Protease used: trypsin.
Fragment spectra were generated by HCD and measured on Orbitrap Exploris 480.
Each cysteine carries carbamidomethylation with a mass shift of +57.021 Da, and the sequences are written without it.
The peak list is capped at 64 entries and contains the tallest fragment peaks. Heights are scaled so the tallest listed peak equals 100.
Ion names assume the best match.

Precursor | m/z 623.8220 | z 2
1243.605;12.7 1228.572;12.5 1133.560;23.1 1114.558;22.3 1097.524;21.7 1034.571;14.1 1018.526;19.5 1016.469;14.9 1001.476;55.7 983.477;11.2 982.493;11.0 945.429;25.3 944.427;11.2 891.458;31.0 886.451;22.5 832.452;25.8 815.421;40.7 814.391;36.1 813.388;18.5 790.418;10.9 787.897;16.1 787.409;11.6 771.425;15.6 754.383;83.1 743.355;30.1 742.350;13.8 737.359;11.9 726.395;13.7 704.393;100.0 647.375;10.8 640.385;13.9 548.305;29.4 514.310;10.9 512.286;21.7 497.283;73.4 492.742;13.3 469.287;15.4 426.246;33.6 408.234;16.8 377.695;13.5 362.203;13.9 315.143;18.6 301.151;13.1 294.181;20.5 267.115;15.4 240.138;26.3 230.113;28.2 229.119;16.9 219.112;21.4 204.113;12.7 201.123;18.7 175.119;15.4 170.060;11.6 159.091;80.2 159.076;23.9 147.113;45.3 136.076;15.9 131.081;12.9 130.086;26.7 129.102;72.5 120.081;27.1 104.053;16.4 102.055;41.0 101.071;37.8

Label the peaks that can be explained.
147.113 → y1
362.203 → y3
548.305 → y5
647.375 → y6
704.393 → y7
832.452 → y8
1018.526 → y9
1133.560 → y10
229.119 → b2
129.102 → y1-H2O
130.086 → y1-NH3
815.421 → y8-NH3
201.123 → a2
301.151 → int. SVN
101.071 → Q immonium
159.091 → W immonium

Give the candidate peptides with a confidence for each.
IDWQGVSVNTK - 99%
Likely also present: RAPTAQELDDMKFAFK, 3+, precursor 623.32. Ions: y2 294.181, b4 426.246, b5 497.283, y4 512.286, y5 640.385, b7 754.383, y6 771.425, y7 886.451, b9 982.493, y8 1001.476, b10 1097.524, y9 1114.558, y10 1243.605